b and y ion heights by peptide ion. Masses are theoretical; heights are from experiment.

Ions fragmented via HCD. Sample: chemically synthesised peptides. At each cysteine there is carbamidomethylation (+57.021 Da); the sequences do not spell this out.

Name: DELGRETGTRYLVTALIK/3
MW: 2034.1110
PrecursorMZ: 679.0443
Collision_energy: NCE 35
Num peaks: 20
147.113 100 y1
245.077 15 b2
260.197 45 y2
358.161 1 b3
373.281 5 y3
444.318 2 y4
545.366 2 y5
558.276 6 b10++
571.283 2 b5
639.807 2 b11++
644.434 2 y6
668.403 3 y12++
696.349 7 b12++
700.326 3 b6
732.925 2 y13++
745.884 9 b13++
796.407 20 b14++
831.926 80 b15++
888.468 88 b16++
945.010 21 b17++

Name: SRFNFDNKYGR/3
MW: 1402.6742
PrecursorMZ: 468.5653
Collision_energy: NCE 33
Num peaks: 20
175.119 13 y1
232.140 28 y2
244.140 11 b2
253.130 2 b4++
262.153 8 y4++
319.174 14 y5++
326.664 2 b5++
376.688 1 y6++
391.209 6 b3
395.204 100 y3
450.222 1 y7++
505.252 55 b4
523.299 24 y4
580.778 1 y9++
586.778 2 b9++
637.342 21 y5
652.320 14 b5
752.369 11 y6
767.347 61 b6
881.390 13 b7

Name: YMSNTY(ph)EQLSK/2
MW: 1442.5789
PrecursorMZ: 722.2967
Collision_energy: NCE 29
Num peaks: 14
147.113 6 y1
234.145 16 y2
295.111 28 b2
347.229 3 y3
382.143 7 b3
475.287 3 y4
575.245 3 y9++
604.330 8 y5
640.765 3 y10++
847.360 17 y6
948.407 26 y7
1062.450 20 y8
1149.482 100 y9
1280.523 6 y10

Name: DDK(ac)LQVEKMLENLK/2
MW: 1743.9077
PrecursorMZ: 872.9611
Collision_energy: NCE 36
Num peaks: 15
147.113 12 y1
260.197 10 y2
374.240 11 y3
401.167 100 b3
503.282 5 y4
514.251 12 b4
616.366 9 y5
642.309 4 b5
747.407 3 y6
875.502 8 y7
1004.544 14 y8
1103.613 11 y9
1129.556 3 b9
1231.672 11 y10
1344.755 4 y11

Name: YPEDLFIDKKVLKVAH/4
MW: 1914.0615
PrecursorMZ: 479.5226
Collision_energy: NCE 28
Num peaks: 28
156.077 16 y1
261.123 3 b2
284.184 1 y5++
308.211 3 y8+++
326.182 4 y3
333.719 1 y6++
346.554 1 y9+++
384.248 4 y10+++
397.766 4 y7++
433.271 4 y11+++
454.277 5 y4
461.813 19 y8++
470.966 3 y12+++
505.193 4 b4
509.308 4 y13+++
519.327 18 y9++
552.322 9 y14+++
567.361 7 y5
575.869 18 y10++
584.673 100 y15+++
618.277 7 b5
649.403 9 y11++
666.430 6 y6
705.945 3 y12++
763.459 12 y13++
765.345 3 b6
794.525 3 y7
827.980 7 y14++

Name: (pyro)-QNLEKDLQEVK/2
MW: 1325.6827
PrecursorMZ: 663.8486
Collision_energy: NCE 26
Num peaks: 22
147.113 81 y1
226.082 6 b2
246.181 100 y2
339.166 56 b3
375.224 27 y3
430.248 22 y7++
468.209 20 b4
476.740 8 b8++
494.769 20 y8++
503.282 17 y4
541.262 18 b9++
551.311 32 y9++
596.304 6 b5
616.366 46 y5
711.331 47 b6
731.393 86 y6
824.415 23 b7
859.488 74 y7
952.473 24 b8
988.531 27 y8
1081.516 72 b9
1180.584 37 b10

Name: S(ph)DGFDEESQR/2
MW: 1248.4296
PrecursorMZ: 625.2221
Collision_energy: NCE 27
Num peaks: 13
175.119 20 y1
283.033 8 b2
303.178 9 y2
340.054 12 b3
390.210 38 y3
455.699 16 y7++
484.209 6 y8++
519.252 47 y4
648.295 60 y5
763.322 100 y6
910.390 69 y7
967.412 19 y8
1082.438 3 y9

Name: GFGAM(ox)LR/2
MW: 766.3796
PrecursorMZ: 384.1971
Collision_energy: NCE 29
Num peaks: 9
175.119 12 y1
205.097 16 b2
253.641 2 y4++
262.119 6 b3
288.203 7 y2
355.686 3 y6++
435.238 10 y3
506.276 9 y4
563.297 100 y5

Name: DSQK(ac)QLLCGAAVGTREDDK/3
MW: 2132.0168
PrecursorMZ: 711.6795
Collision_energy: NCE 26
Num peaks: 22
147.113 11 y1
189.087 2 y3++
203.066 3 b2
262.140 19 y2
331.125 4 b3
410.693 3 y7++
495.746 3 y9++
501.230 26 b4
559.775 20 y11++
629.289 9 b5
639.791 43 y12++
696.333 66 y13++
742.373 10 b6
752.875 76 y14++
816.904 100 y15++
820.380 18 y7
855.457 7 b7
901.957 78 y16++
919.448 10 y8
965.986 10 y17++
990.485 3 y9
1278.574 3 y12